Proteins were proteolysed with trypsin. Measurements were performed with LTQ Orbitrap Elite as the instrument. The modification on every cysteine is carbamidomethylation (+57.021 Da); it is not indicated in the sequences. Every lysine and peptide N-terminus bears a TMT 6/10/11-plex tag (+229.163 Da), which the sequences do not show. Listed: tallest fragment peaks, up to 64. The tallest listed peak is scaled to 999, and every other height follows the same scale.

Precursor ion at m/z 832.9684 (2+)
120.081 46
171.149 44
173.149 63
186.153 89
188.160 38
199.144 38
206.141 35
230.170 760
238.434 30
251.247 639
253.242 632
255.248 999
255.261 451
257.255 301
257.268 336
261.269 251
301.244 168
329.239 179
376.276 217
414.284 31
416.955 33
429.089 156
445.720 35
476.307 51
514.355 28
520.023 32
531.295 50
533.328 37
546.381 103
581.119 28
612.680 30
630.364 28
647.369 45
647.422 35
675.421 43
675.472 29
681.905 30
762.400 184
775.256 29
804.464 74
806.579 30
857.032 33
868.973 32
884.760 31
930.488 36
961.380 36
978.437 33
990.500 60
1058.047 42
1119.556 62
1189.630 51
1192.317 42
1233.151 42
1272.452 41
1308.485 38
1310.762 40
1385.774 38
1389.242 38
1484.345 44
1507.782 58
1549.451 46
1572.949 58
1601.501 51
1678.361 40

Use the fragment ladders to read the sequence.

The uncharged mass of the precursor at m/z 832.9684 (2+) is 1663.922 Da.

Stepping through the y ions from the C-terminus, beginning from water plus a proton (19.018):
y1 376.276: +357.258 = K(+229.16)
y3 546.381: +170.105 = a gap that may be A + V, or G + L/I (this step gives no order)
y4 675.421: +129.040 = E
y5 804.464: +129.043 = E
y? 1189.630: +385.166 = an open gap
Gap between the last y ion and the whole peptide (MH+): 475.30 = a gap that may be F + V, after taking off the terminal +229.16 (this step gives no order)

The b series goes from the N-terminus, and its starting value is a proton (1.007):
b1 329.239: +328.232 = V with the terminal +229.16
b2 476.307: +147.068 = F
b3 533.328: +57.021 = G
b4 647.369: +114.041 = N
b5 762.400: +115.031 = D
b7 990.500: +228.100 = a gap that may be D + L/I, or E + V, or M + P, or N + N (this step gives no order)
b8 1119.556: +129.056 = E
Last b -> MH+ - H2O (whole peptide): 527.36 = an open gap

The complement of y 804.464 lies 99.07 from b 762.400: V

From these steps alone: VFGNDVEE{170.105}K.

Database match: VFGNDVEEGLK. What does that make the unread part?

GL accounts for the 170.105 gap (calc. 170.106).
Calculated mass 1663.919 Da; observed 1663.922 Da.

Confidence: 0.99
Ions assigned:
230.170  whole tag
376.276  y(1)
762.400  b(5)
329.239  b(1)
301.244  a(1)
546.381  y(3)
804.464  y(5)
1119.556  b(8)
990.500  b(7)
476.307  b(2)
1189.630  y(9)
120.081  immonium F
647.369  b(4)
675.421  y(4)
533.328  b(3)